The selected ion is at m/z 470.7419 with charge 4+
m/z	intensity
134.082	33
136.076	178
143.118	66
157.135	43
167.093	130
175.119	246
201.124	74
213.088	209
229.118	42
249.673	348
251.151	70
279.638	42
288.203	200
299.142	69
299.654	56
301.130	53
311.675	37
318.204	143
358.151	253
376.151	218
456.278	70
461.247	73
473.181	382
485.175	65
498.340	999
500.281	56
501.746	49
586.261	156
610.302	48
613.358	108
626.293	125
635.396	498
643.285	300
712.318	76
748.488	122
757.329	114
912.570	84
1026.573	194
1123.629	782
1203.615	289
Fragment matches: {"175.119": "y1", "288.203": "y2", "498.340": "y4", "249.673": "y4^2+", "635.396": "y5", "318.204": "y5^2+", "748.488": "y6", "456.278": "y7^2+", "1026.573": "y8", "1123.629": "y9", "358.151": "b2", "473.181": "b3", "586.261": "b4", "643.285": "b5", "757.329": "b6", "201.124": "internal DL-CO", "213.088": "internal PD", "229.118": "internal DL", "251.151": "internal LH", "376.151": "internal PDY", "626.293": "internal PDYLH", "136.076": "imm(Y)"}
ID: YH(+57.02)DLGNPDYLHPLLR
Confidence in the match: about even, 40%
Next best: (+57.02)-YHDLGNPDYLHPLLR (less likely, 15%); YHD(+57.02)LGNPDYLHPLLR (less likely, 15%)
The site of the modification is ambiguous.
Neutral mass: 1878.938 Da

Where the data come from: Species sampled: Pseudomonas aeruginosa BWHPSA046. Experimental condition: strain: PAO1; material: total cell lysate; extract: streptavidin enrichment of desthiobiotin-clicked proteins. The peptides come from proteins digested with trypsin. The peptides were measured on Q Exactive Plus. Fragment peaks have been charge-reduced to 1+ wherever their charge could be determined.